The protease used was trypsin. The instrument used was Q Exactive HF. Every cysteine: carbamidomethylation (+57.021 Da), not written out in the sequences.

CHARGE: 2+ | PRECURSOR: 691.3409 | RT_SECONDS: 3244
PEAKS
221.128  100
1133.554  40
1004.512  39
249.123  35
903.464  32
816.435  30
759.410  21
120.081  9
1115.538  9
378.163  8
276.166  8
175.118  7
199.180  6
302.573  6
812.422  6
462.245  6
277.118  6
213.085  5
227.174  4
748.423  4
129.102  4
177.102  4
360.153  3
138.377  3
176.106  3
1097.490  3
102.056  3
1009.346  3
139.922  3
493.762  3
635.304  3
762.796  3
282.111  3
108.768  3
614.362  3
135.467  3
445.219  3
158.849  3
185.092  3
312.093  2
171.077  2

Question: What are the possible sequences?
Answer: TFETSGPSLWTR - 99%

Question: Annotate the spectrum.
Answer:
| m/z | ion |
|---|---|
| 102.056 | E immonium |
| 120.081 | F immonium |
| 175.118 | y1 |
| 185.092 | int. PS |
| 221.128 | a2 |
| 249.123 | b2 |
| 276.166 | y2 |
| 277.118 | int. FE |
| 360.153 | b3-H2O |
| 378.163 | b3 |
| 445.219 | y3-NH3 |
| 462.245 | y3 |
| 759.410 | y6 |
| 816.435 | y7 |
| 903.464 | y8 |
| 1004.512 | y9 |
| 1115.538 | y10-H2O |
| 1133.554 | y10 |